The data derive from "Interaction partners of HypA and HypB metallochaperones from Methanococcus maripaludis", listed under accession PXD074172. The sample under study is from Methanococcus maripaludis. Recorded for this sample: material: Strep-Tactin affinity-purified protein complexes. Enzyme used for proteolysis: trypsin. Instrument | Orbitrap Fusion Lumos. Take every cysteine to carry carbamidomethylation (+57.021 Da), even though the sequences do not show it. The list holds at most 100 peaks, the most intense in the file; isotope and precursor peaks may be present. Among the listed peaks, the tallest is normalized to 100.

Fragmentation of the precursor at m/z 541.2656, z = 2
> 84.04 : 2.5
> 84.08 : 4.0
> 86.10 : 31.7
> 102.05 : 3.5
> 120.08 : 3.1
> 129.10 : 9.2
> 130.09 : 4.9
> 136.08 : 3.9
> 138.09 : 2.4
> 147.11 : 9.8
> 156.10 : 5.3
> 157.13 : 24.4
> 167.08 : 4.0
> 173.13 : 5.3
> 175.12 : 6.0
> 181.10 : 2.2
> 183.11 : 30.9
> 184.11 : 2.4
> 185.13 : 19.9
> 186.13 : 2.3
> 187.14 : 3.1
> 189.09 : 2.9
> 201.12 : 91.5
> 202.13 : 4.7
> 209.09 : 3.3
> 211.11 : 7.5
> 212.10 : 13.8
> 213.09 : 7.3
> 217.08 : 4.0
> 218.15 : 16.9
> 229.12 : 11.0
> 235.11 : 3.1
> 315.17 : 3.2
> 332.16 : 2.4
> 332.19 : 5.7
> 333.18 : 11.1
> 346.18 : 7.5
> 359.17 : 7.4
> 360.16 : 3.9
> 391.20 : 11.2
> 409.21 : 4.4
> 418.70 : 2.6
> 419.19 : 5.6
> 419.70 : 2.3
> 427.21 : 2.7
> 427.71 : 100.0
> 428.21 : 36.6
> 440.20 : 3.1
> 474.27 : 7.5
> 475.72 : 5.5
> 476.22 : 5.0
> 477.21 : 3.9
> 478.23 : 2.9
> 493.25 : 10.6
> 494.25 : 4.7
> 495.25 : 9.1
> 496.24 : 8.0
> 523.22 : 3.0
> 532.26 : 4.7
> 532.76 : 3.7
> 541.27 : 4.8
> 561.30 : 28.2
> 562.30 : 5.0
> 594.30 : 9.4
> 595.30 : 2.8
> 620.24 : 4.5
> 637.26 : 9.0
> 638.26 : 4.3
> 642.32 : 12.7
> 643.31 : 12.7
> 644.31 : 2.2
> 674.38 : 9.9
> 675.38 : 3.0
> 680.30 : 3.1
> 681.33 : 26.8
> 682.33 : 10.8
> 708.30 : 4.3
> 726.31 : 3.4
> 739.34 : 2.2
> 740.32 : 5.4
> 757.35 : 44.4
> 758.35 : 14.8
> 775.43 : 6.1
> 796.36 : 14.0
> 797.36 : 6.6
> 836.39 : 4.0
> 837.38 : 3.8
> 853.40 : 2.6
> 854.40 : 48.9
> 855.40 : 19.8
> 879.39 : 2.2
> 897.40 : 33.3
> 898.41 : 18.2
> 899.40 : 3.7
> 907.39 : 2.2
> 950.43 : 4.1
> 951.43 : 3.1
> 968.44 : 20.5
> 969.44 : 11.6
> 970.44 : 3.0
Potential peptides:
* IATDSTFGNR [very strong]
PTMs: none; Calculated mass: 1080.5200 Da; Precursor error: -3.1 ppm; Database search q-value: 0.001
Annotation: immonium L/I at 86.10, immonium F at 120.08, a(2) at 157.13, y(1) at 175.12, b(2) at 185.13, b(2) 13C at 186.13, y(3) at 346.18, y(8)-H2O²⁺ at 440.20, y(9)-H2O²⁺ at 475.72, y(9)-H2O²⁺ 13C at 476.22, y(4) at 493.25, precursor-H2O²⁺ at 532.26, precursor-H2O²⁺ 13C at 532.76, precursor²⁺ at 541.27, y(5) at 594.30, y(5) 13C at 595.30, y(6) at 681.33, y(6) 13C at 682.33, y(7) at 796.36, y(7) 13C at 797.36, y(8)-H2O at 879.39, y(8) at 897.40, y(8) 13C at 898.41, y(8) 13C2 at 899.40, y(9)-H2O at 950.43, y(9)-H2O 13C at 951.43, y(9) at 968.44, y(9) 13C at 969.44, y(9) 13C2 at 970.44